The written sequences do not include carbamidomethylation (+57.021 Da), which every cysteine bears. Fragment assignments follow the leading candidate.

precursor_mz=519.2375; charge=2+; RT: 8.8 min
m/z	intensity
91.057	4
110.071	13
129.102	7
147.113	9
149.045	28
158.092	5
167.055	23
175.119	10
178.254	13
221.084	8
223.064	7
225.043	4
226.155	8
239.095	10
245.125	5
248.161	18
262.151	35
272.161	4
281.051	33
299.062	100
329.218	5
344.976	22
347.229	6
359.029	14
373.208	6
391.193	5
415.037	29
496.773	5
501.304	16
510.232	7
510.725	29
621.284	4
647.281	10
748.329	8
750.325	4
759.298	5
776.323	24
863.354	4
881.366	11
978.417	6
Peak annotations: 158.092: y1-NH3+; 175.119: y1+; 245.125: y2-NH3+; 262.151: y2+; 391.193: y3+; 510.232: precursor-H2O++; 510.725: precursor-NH3++; 621.284: y5+; 647.281: b5+; 748.329: a6+; 750.325: y6+; 759.298: b6-NH3+; 776.323: b6+; 863.354: b7+; 881.366: y7+
Leading candidate: RMETEESR (very strong)
Modifications: none
Chemical formula: C39H68N14O17S
Mass error: -0.3 ppm
Share of listed intensity explained: 29%
Bonds covered: 6 of 7
Taxon: Homo sapiens
Precursor neutral mass: 1036.460 Da
Order taken from the database: T4-E5

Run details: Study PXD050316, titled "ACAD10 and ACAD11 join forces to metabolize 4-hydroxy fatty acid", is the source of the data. Sample origin: Homo sapiens. Sample conditions: material: cell lysate affinity pull-down; extract: anti-HA pull-down. The peptides result from digestion with trypsin. The mass spectrometer used was Orbitrap Fusion Lumos, with HCD as the fragmentation method.